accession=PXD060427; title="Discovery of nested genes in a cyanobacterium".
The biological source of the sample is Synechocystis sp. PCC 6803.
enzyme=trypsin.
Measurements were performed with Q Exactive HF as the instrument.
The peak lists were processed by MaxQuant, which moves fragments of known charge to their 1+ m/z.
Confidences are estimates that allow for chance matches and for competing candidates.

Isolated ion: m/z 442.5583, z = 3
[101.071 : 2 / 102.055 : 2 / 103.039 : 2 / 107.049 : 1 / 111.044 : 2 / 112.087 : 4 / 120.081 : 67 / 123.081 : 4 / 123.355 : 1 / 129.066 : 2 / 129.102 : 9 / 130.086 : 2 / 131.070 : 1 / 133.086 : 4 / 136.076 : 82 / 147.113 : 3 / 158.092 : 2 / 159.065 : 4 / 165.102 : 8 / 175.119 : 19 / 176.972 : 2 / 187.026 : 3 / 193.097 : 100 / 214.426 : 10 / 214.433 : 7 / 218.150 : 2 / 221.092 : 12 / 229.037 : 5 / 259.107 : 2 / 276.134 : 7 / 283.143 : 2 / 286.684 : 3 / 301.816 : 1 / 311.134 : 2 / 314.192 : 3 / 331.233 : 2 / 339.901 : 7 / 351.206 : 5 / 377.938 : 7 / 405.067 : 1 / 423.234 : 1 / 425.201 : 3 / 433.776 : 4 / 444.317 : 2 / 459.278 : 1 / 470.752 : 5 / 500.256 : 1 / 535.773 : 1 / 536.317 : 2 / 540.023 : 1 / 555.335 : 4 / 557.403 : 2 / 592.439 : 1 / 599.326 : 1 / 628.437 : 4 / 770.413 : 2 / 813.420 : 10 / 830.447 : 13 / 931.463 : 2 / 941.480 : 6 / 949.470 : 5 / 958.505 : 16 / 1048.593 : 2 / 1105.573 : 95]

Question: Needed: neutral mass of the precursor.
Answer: M = (m/z − 1.00728) × 3 = 1324.653 Da.

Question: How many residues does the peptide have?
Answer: 10 residues.

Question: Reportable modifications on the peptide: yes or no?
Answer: No, there is none to report.

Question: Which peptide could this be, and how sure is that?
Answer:
1. GYFQEEIQRR, probability 99%

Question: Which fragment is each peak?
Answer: {"101.071": "Imm-Q", "102.055": "Imm-E", "112.087": "Imm-R-NH3", "120.081": "Imm-F", "136.076": "Imm-Y", "158.092": "y1-NH3", "175.119": "y1", "193.097": "a2", "221.092": "b2", "276.134": "internal FQ", "286.684": "y4^2", "314.192": "y2-NH3", "351.206": "y5^2", "459.278": "y3", "470.752": "y7-H2O^2", "555.335": "y4-NH3", "813.420": "y6-NH3", "830.447": "y6", "941.480": "y7-NH3", "958.505": "y7", "1105.573": "y8"}

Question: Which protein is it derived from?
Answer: Photosystem II CP47 reaction center protein (psbB, P05429), residues 278 to 287.